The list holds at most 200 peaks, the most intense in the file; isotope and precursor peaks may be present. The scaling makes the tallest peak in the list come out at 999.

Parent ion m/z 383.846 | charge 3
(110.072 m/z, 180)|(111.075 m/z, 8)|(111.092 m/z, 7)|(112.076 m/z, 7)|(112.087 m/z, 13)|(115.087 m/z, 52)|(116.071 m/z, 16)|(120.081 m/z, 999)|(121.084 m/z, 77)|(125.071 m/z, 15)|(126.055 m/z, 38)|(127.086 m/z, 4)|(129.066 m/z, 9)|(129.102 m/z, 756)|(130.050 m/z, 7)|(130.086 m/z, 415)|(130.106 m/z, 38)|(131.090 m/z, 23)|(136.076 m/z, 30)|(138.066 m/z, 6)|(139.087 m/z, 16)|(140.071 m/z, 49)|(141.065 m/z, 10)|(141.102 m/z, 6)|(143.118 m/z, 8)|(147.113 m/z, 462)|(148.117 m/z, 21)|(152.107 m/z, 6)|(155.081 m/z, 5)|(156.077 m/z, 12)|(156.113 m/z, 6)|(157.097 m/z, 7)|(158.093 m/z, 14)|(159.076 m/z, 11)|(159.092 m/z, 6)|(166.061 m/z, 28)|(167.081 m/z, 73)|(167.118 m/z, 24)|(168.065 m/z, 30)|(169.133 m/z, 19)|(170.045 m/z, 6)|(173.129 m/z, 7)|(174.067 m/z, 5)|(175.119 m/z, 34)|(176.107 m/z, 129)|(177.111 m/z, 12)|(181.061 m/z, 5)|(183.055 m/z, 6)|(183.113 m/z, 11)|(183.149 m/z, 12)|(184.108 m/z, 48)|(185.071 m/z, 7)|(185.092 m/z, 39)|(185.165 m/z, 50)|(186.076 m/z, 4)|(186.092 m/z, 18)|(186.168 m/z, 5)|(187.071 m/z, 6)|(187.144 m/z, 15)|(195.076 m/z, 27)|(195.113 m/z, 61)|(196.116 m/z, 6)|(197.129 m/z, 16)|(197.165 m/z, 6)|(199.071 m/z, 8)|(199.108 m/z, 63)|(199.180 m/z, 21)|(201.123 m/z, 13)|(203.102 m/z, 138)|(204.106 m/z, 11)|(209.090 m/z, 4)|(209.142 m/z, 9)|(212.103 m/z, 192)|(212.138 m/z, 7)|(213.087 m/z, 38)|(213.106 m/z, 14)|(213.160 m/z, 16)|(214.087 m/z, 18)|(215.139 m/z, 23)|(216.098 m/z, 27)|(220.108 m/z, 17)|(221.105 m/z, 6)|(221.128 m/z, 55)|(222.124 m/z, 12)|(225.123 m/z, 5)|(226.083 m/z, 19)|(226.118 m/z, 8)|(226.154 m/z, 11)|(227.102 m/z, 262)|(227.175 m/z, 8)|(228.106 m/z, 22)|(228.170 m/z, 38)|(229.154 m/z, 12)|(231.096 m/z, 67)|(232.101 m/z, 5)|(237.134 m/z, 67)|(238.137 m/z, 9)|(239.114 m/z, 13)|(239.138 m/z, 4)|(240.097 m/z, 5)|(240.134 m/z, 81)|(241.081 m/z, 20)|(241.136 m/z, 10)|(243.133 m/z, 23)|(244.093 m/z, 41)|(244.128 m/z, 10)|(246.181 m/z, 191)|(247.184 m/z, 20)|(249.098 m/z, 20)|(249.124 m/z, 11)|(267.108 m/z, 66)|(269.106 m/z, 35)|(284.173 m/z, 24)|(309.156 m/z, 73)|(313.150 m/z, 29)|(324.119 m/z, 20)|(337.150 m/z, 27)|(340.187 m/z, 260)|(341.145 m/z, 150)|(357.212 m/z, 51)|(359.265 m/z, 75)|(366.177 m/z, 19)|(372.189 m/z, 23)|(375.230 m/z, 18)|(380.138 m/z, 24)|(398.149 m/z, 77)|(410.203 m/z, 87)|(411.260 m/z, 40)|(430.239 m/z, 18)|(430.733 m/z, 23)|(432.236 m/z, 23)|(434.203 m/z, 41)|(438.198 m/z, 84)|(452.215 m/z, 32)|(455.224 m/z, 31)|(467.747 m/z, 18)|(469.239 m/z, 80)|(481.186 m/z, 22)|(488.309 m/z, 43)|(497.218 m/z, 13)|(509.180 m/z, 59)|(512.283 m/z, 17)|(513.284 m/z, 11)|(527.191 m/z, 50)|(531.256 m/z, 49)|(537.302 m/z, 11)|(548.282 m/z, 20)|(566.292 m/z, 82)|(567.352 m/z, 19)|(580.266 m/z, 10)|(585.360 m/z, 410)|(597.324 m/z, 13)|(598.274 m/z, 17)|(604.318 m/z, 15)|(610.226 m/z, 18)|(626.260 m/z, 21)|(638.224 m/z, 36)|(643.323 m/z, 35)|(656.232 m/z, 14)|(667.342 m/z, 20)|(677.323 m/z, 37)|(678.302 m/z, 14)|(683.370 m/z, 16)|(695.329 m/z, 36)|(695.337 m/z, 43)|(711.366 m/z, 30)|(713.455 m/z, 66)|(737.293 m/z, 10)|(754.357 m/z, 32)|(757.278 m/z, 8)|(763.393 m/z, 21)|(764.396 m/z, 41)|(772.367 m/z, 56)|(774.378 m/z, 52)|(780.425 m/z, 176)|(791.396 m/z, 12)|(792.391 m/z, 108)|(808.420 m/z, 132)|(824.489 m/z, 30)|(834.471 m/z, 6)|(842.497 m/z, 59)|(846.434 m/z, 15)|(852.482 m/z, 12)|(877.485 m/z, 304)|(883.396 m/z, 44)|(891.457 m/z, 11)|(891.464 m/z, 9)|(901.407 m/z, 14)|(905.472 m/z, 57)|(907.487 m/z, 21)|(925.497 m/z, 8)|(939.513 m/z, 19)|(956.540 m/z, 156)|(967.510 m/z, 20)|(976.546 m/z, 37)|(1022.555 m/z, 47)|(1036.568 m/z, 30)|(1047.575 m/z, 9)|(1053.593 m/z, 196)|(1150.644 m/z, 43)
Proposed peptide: FTEEMHEVK
ID confidence: high
Alternative assignments: -
Share of listed intensity explained: 37%
Observed mass: 1148.516 Da
Residues whose order the peaks leave open: F1-T2
Ion assignments: 110.072: H immonium; 111.075: H immonium+i; 120.081: F immonium; 121.084: F immonium+i; 129.102: y1-18; 130.086: y1-17; 130.106: y1-18+i; 131.090: y1-17+i; 147.113: y1; 148.117: y1+i; 221.128: a2; 228.170: y2-18; 229.154: y2-17; 246.181: y2; 247.184: y2+i; 249.124: b2; 357.212: y3-18; 366.177: int HEV; 375.230: y3; 380.138: int EMH-18; 398.149: int EMH; 497.218: int MHEV; 512.283: y4; 513.284: y4+i; 527.191: int EEMH; 643.323: y5; 754.357: y6-18; 772.367: y6; 883.396: y7-18; 901.407: y7

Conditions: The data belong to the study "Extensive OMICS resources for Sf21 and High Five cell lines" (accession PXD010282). The study covers Spodoptera frugiperda and Trichoplusia ni. The sample: strain: Sf21; material: cells; extract: tryptic peptides, high pH reversed-phase prefractionated; method: MaxQuant Andromeda peak list, HCD FTMS. enzyme=trypsin. Note that fragments of known charge are reported as if singly charged.